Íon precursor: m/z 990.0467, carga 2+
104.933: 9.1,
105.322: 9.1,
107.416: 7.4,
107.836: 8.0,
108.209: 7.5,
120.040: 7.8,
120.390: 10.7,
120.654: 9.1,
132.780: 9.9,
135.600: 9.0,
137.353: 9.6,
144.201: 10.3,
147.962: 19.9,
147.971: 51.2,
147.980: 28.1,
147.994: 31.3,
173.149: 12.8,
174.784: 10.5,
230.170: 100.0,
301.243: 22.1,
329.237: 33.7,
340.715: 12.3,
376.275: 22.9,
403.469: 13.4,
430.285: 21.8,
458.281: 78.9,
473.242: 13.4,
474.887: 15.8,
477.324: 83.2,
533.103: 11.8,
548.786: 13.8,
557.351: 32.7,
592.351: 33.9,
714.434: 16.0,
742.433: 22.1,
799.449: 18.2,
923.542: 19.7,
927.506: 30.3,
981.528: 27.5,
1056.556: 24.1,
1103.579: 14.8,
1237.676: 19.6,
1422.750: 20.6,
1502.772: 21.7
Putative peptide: [+229.1629]-VEVGQGQEFAIDTK[+229.1629] (confidence 99%)
Calculated monoisotopic mass: 1978.0777 Da; Error: +0.6 ppm; Intensity explained: 65%; Bonds covered: 10 of 13; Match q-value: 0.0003; Order not fixed by the main ion series: G4-Q5, F9-I11
Peak labels:
230.170,whole tag
301.243,a1
329.237,b1
376.275,y1
430.285,a2
458.281,b2
477.324,y2
557.351,b3
592.351,y3
714.434,a5
742.433,b5
799.449,b6
923.542,y6
927.506,b7
981.528,p-NH3++
1056.556,b8
1237.676,y9
1422.750,y11
1502.772,b12

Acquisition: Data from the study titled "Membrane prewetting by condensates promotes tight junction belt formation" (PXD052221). Organism of origin: Canis lupus familiaris. Recorded for this sample: strain: MDCK-II. For digestion, trypsin was used. Run on Orbitrap Fusion Lumos.